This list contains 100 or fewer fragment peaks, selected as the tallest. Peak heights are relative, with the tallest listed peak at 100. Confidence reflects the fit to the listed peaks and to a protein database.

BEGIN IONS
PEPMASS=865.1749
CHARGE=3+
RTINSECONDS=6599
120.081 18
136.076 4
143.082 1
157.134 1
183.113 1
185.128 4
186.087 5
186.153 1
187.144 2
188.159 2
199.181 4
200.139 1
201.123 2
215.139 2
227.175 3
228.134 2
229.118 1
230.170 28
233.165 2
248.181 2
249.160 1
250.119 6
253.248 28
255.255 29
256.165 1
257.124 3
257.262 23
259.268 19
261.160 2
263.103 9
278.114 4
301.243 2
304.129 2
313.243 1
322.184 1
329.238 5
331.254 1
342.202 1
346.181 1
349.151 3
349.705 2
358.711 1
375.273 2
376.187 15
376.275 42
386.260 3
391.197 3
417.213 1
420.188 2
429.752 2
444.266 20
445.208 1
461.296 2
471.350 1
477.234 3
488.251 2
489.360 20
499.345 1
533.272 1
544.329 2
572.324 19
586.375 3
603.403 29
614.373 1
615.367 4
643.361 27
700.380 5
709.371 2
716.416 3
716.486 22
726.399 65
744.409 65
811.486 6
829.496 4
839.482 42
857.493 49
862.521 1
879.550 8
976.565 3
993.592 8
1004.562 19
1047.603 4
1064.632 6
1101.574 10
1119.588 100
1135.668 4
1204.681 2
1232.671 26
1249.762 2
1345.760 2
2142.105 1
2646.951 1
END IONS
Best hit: [+229.1629]-VDQATLFDLILAANYLNIK[+229.1629]
Match probability: 0.99
Chemical formula: C115[13C]8H199N25[15N]2O33 | Explained intensity: 84% | Bond coverage: 18 of 18 | Source protein: SKP1-like protein (KIW84_024450, A0A9D4YHQ6) | Protein positions: 88-106 | Taxon: Pisum sativum | Neutral mass: 2592.503 Da | Order not shown by the fragments: none
Assigned peaks: imm F at 120.081, imm Y at 136.076, int AA at 143.082, int LA-28 at 157.134, int LA at 185.128, int AN at 186.087, int TL-28 at 187.144, int LI-28 at 199.181, int LN-28 at 200.139, int DL-28 at 201.123, int TL at 215.139, int LI at 227.175, int LN at 228.134, int DL at 229.118, cleaved tag at 230.170, int LF-28 at 233.165, int NY-28 at 250.119, int LAA at 256.165, int AAN at 257.124, int LF at 261.160, int FD at 263.103, int NY at 278.114, a1 at 301.243, b1 at 329.238, int DLI at 342.202, int ANY at 349.151, int LFD at 376.187, y1 at 376.275, int NYL at 391.197, int AANY at 420.188, b2 at 444.266, y2-18 at 471.350, int TLFD at 477.234, y2 at 489.360, a3 at 544.329, b3 at 572.324, y3-17 at 586.375, y3 at 603.403, a4 at 615.367, b4 at 643.361, a5 at 716.416, y4 at 716.486, b5-18 at 726.399, b5 at 744.409, a6 at 829.496, b6-18 at 839.482, b6 at 857.493, y5-17 at 862.521, y5 at 879.550, y6-17 at 976.565, y6 at 993.592, b7 at 1004.562, y7-17 at 1047.603, y7 at 1064.632, b8-18 at 1101.574, b8 at 1119.588, y8 at 1135.668, a9 at 1204.681, b9 at 1232.671, b10 at 1345.760

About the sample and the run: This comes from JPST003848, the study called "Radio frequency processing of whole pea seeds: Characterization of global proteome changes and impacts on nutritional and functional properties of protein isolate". The sample analysed here came from Lathyrus oleraceus subsp. oleraceus. Yellow pea seeds were treated with radio frequency processing and the protein isolate was analysed by TMT-labelled global proteomics. Runs are fractions of two TMT plexes; the mixed conditions are labelled within each run. The sample: material: seed protein isolate. Enzymatic digestion was performed using trypsin. Run on Q Exactive.